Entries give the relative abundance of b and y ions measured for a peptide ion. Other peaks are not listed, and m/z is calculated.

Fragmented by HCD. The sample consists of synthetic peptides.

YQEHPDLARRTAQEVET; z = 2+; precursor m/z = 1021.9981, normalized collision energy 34
292.13=0.39(b2+) 421.17=0.25(b3+) 558.23=0.60(b4+) 637.35=0.35(y11++) 684.34=0.05(b11++) 719.86=0.06(b12++)
743.39=0.31(y13++) 770.31=0.67(b6+) 783.89=0.09(b13++) 811.92=1.00(y14++) 848.41=0.43(b14++) 876.44=0.13(y15++)
883.39=0.05(b7+) 897.95=0.11(b15++) 933.46=0.11(y8+) 940.47=0.11(y16++) 954.43=0.14(b8+) 962.47=0.60(b16++)
1110.53=0.07(b9+) 1273.69=0.42(y11+) 1367.68=0.08(b11+) 1485.77=0.08(y13+)

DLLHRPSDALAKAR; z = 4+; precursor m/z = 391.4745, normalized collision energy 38
175.12=1.00(y1+) 229.12=0.12(b2+) 240.13=0.08(b4++) 246.16=0.30(y2+) 279.69=0.03(y5++) 310.18=0.07(y9+++)
315.21=0.03(y6++) 374.25=0.33(y3+) 407.90=0.15(y11+++) 410.23=0.04(b7++) 445.29=0.65(y4+) 464.76=0.04(y9++)
467.74=0.11(b8++) 479.26=0.04(b4+) 542.81=0.16(y10++) 558.37=0.16(y5+) 595.32=0.03(b11++) 611.34=0.22(y11++)
629.41=0.16(y6+) 635.36=0.04(b5+) 744.44=0.03(y7+) 831.47=0.07(y8+) 928.52=0.10(y9+) 934.47=0.07(b8+)

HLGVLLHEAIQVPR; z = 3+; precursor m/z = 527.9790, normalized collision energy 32
175.12=0.07(y1+) 251.15=0.81(b2+) 272.17=0.23(y2+) 306.70=0.01(y5++) 308.17=0.05(b3+) 371.24=0.13(y3+)
385.74=0.54(b7++) 407.24=0.17(b4+) 450.26=0.59(b8++) 475.26=0.67(y8++) 485.78=0.45(b9++) 499.30=0.42(y4+)
520.32=0.45(b5+) 531.81=0.11(y9++) 542.32=0.10(b10++) 588.35=0.13(y10++) 606.35=0.04(b11++) 612.38=0.44(y5+)
633.41=0.81(b6+) 637.88=0.03(y11++) 655.88=0.01(b12++) 666.39=0.62(y12++) 683.42=1.00(y6+) 722.94=0.38(y13++)
770.47=0.03(b7+) 812.46=0.98(y7+) 899.51=0.01(b8+) 949.52=0.40(y8+) 970.55=0.02(b9+) 1062.61=0.10(y9+)
1083.63=0.01(b10+) 1175.69=0.02(y10+)

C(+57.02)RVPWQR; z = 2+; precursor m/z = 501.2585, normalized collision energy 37
175.12=1.00(y1+) 317.14=0.19(b2+) 416.21=0.28(b3+) 586.31=0.62(y4+) 685.38=0.18(y5+) 699.34=0.18(b5+)
827.40=0.12(b6+)

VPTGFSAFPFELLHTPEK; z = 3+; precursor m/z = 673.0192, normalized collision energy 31
147.11=0.35(y1+) 197.13=0.37(b2+) 298.18=0.09(b3+) 355.20=0.10(b4+) 362.70=0.07(y6++) 373.21=0.63(y3+)
419.25=0.07(y7++) 474.26=0.44(y4+) 483.77=0.07(y8++) 502.27=0.08(b5+) 589.30=0.05(b6+) 605.83=1.00(y10++)
611.31=0.48(y5+) 660.34=0.23(b7+) 679.36=0.27(y11++) 714.88=0.13(y12++) 724.40=0.36(y6+) 758.40=0.34(y13++)
807.40=0.58(b8+) 822.92=0.06(b15++) 831.93=0.13(y14++) 837.48=0.35(y7+) 910.96=0.54(y16++) 959.49=0.28(y17++)
966.53=0.34(y8+) 1051.52=0.06(b10+) 1113.59=0.21(y9+) 1180.57=0.12(b11+) 1210.65=0.90(y10+) 1293.65=0.05(b12+)
1357.72=0.14(y11+) 1428.75=0.04(y12+) 1515.78=0.04(y13+)

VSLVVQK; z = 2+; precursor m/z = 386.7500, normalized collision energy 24
147.11=0.23(y1+) 187.11=0.27(b2+) 275.17=0.11(y2+) 293.70=0.05(y5++) 300.19=0.07(b3+) 374.24=0.21(y3+)
473.31=0.28(y4+) 586.39=0.72(y5+) 673.42=1.00(y6+)